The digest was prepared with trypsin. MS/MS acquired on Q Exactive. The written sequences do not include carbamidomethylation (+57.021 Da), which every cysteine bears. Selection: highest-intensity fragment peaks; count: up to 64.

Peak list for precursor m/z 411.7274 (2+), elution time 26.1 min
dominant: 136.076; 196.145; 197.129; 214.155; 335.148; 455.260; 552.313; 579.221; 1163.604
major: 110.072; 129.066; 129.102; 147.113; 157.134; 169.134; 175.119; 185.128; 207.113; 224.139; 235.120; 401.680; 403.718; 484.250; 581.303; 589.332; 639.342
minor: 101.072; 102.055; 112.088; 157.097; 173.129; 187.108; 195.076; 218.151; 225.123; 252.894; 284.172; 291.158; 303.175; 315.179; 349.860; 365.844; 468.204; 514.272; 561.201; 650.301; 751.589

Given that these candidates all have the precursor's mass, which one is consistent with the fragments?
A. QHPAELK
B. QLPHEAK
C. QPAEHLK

The peptide is QLPHEAK (B). Count of matched b and y ions: 1 for A, 5 for B and 1 for C.

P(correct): 0.90
Labelled peaks: 101.072 is a1, 102.055 is imm(E), 110.072 is imm(H), 129.102 is y1-H2O, 147.113 is y1, 214.155 is a2, 218.151 is y2, 224.139 is b2-H2O, 225.123 is b2-NH3, 291.158 is y5^2, 484.250 is y4, 581.303 is y5